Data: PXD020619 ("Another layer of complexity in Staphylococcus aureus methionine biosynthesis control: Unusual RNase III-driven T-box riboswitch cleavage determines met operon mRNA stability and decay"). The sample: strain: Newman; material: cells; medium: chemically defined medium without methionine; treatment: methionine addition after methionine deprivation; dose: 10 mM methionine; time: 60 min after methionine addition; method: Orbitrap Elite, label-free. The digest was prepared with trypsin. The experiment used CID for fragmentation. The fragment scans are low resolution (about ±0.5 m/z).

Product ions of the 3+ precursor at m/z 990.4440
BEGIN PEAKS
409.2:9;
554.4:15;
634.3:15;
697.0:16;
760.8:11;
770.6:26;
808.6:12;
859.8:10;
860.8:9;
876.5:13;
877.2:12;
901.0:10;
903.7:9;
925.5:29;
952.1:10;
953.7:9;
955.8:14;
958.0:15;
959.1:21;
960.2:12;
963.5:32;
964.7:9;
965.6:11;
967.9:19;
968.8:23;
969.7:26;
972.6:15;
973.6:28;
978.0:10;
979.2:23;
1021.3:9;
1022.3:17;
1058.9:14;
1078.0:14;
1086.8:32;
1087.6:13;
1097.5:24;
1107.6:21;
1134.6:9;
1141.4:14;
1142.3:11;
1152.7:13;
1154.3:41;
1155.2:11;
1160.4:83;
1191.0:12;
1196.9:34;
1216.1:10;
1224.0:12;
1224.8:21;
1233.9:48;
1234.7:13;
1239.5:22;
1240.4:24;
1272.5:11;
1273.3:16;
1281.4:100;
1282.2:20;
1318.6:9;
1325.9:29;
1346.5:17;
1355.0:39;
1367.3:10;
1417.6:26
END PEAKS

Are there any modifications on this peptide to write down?
Yes. Present: oxidation on M1.

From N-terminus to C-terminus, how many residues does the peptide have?
The peptide has 25 residues.

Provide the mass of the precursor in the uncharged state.
2968.310 Da, calculated as (m/z − 1.00728) × 3.

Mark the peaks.
ion	m/z
y7	808.6
y10 +PSD	1107.6
y10++	554.4
y13++ +NGN	697.0
y14++ +F	770.6
y16++ +NF	901.0
y18++ +NQ	1022.3
y19++ +E	1086.8
y20++ +F	1160.4
y21++ +Q	1224.0
y22++ +N	1281.4
y23++ +F	1355.0
y23+++	903.7
b3 +M[+15.9949]NF	409.2

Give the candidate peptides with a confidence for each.
M[+15.9949]NFNQFENQNFFNGNPSDTFKDLGK
Confidence: confident, 99%
Other possibilities: none found